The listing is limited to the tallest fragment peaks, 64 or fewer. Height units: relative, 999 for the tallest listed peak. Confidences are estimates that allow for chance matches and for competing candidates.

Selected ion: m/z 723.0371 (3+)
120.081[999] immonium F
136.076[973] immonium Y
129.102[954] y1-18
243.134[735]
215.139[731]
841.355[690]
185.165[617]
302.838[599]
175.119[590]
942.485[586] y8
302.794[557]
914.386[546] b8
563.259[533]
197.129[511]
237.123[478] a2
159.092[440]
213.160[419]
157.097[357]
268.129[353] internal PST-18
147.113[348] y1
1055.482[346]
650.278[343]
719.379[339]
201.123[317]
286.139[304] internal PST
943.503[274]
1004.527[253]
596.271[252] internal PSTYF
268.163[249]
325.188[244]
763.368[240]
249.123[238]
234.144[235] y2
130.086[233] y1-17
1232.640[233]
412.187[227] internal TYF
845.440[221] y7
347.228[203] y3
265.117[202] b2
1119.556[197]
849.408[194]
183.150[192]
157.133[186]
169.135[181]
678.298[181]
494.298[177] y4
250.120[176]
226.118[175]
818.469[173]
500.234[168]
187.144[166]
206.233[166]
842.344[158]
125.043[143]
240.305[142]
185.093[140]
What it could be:
- TYKDGAYDLVVPSTYFISK, probability 90%
PTMs: none
Molecular formula: C102H151N21O31
Calculated mass: 2166.0885 Da
Precursor error: +0.5 ppm
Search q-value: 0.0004
Source protein: Putrescine-binding periplasmic protein (potD, B4EYH9)
Organism: Proteus mirabilis
Precursor neutral mass: 2166.089 Da
Residues whose order the peaks leave open: T1-Y2, K3-D8, L9-V11, S13-Y15

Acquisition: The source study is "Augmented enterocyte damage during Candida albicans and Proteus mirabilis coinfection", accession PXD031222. The study's record names Candida albicans and Proteus mirabilis HI4320. Sample details: strain: HI4320; medium: KBM cell culture medium; treatment: none (unconditioned medium); time: 5 h. Protein digestion was performed with trypsin. Instrument for these spectra: Q Exactive HF.